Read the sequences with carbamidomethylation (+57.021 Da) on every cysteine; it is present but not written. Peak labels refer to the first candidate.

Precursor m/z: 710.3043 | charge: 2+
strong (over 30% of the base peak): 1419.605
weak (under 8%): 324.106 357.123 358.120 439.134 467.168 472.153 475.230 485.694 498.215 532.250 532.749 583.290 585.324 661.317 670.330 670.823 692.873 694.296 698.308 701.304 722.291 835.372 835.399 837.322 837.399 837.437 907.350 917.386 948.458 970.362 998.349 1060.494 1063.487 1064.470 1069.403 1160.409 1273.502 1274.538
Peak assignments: {"y4": 583.290, "y5 +D": 698.308, "y6 +H": 835.372, "y7 +L": 948.458, "y8 +D": 1063.487, "y8++": 532.250, "b2 +Y[Phospho]L": 357.123, "b3 +D": 472.153, "b5 +LH": 722.291, "b6 +D": 837.322, "b8 +CY": 1160.409, "b9 +L": 1273.502, "a5": 694.296, "precursor-H3PO4++": 661.317, "precursor-H2O++": 701.304, "precursor": 1419.605, "y8++ 13C": 532.749}
Possible peptides:
* Y[Phospho]LDLHDCYLK (confident)
Mass error: -0.1 ppm
Explained intensity: 79%
Organism: Homo sapiens

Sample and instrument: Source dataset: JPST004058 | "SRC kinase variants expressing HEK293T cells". Biological source: Homo sapiens. Recorded for this sample: strain: HEK293T; material: cell lysate; extract: TiO2 phosphopeptide enrichment. Cleaved with trypsin.